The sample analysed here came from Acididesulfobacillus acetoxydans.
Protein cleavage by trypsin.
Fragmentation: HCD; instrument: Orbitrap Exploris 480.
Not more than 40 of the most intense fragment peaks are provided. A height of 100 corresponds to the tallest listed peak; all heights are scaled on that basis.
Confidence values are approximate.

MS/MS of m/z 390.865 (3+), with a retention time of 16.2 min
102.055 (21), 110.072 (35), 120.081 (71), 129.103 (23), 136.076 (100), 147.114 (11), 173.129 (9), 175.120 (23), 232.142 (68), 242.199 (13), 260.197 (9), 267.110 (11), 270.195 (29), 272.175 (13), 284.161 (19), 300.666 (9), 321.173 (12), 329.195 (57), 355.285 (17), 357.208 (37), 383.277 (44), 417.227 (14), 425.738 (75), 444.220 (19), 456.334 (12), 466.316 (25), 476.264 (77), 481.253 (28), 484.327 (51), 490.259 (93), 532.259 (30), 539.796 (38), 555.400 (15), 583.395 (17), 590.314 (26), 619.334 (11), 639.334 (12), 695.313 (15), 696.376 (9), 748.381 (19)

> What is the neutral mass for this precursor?
Neutral mass: 1169.573 Da; formula: (m/z − 1.00728) × 3.

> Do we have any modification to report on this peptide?
The answer is no.

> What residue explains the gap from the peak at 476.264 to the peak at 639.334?
Subtraction gives 163.070, which matches the residue mass of tyrosine (Y) (163.063).

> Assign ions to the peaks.
175.120 y1 | 272.175 y2 | 329.195 y3 | 476.264 y4 | 639.334 y5 | 532.259 b5 | 120.081 F immonium | 136.076 Y immonium

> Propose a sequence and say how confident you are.
KNMSAYFGPR - 99%
Likely co-fragmented peptide: RLITVEHIRPDGR, 4+, precursor 391.23. Ions: 232.142 y2 | 270.195 b2 | 383.277 b3 | 444.220 y4 | 484.327 b4 | 583.395 b5